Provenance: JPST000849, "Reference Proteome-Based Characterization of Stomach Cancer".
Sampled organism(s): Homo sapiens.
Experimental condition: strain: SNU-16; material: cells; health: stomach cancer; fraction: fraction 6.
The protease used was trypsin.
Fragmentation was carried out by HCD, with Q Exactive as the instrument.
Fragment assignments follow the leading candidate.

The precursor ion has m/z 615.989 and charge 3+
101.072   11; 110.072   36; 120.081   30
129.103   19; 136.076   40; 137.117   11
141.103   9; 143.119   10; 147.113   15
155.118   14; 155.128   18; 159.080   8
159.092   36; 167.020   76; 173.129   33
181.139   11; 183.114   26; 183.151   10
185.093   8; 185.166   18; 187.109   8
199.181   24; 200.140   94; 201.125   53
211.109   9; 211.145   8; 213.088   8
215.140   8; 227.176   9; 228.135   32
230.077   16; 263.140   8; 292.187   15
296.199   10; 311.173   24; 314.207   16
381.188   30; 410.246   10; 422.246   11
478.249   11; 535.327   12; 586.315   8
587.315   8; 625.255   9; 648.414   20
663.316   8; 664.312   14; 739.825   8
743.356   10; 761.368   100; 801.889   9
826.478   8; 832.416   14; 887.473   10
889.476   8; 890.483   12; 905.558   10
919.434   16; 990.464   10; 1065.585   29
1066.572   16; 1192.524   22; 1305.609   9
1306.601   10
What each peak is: [(155.128, "y1"), (292.187, "y2"), (478.249, "y4"), (664.312, "y6"), (761.368, "y7"), (381.188, "y7(2+)"), (832.416, "y8"), (919.434, "y9"), (990.464, "y10"), (1192.524, "y12"), (1305.609, "y13"), (228.135, "b2"), (137.117, "y1-18"), (743.356, "y7-18"), (211.109, "b2-17"), (311.173, "b3-18"), (410.246, "b4-18"), (200.140, "a2"), (296.199, "int(LTV-18)"), (314.207, "int(LTV)"), (110.072, "immonium H")]
Proposed peptide: NLTVILSDASAPGEGEHK[+8.0142] (confidence 0.99)
Modified residues: a heavy SILAC label on K18; Chemical formula: C72[13C]6H128N20[15N]2O29; Monoisotopic mass: 1844.9360 Da; Explained intensity: 42%; Backbone bonds with an ion: 11 of 17; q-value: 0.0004; Order taken from the database: N1-L2, T3-I5, S7-D8, G13-E14, G15-E16